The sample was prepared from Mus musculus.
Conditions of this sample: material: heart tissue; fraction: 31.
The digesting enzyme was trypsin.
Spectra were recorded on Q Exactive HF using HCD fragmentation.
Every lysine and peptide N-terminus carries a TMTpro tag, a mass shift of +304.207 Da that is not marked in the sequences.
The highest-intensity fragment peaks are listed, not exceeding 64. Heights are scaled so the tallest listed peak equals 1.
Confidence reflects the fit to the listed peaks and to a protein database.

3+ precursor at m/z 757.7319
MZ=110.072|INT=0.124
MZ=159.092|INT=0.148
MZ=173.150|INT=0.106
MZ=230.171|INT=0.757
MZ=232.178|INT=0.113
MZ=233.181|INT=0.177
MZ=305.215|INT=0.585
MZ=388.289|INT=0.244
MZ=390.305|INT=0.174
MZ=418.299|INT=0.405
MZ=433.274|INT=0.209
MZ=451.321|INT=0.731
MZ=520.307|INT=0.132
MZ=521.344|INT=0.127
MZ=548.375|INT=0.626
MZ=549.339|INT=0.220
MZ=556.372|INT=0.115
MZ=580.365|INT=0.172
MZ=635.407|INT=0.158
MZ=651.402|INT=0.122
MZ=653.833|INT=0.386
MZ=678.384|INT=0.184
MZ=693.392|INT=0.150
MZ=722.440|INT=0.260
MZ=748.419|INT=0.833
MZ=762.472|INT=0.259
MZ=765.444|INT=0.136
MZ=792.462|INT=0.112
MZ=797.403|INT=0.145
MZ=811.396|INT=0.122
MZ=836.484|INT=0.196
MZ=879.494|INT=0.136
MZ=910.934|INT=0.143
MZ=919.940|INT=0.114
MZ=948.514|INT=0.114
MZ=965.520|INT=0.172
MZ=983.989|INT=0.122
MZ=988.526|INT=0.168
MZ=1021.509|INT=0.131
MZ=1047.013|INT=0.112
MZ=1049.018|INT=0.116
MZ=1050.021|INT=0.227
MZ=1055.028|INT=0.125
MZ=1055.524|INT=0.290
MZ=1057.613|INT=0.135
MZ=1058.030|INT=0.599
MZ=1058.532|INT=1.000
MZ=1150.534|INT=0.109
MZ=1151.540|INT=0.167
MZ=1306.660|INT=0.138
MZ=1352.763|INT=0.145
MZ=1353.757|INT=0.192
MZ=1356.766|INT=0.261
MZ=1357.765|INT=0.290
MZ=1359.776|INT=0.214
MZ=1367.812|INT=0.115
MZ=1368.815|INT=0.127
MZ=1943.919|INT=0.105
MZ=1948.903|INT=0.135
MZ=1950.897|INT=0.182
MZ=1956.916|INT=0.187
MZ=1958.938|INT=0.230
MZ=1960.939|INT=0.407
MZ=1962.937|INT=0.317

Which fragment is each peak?
451.321: y(1) +K; 580.365: y(2) +E; 651.402: y(3) +A; 765.444: y(4) +N; 836.484: y(5) +A; 965.520: y(6) +E; 797.403: y(11)(2+); 418.299: b(1) +L; 549.339: b(2) +M; 678.384: b(3) +E; 1306.660: b(8); 653.833: b(8)(2+); 910.934: b(13)(2+); 748.419: y(4)-17; 988.526: b(6)-17; 390.305: a(1); 521.344: a(2); 159.092: immonium W; 305.215: intact tag

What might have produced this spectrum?
LMENGRWDEANAEK, probability 0.99

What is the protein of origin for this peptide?
Oxysterol-binding protein 1 (Osbp, Q3B7Z2), residues 721 to 734.

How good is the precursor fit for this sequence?
Compared with the calculated m/z (757.7276), the error amounts to +5.6 ppm.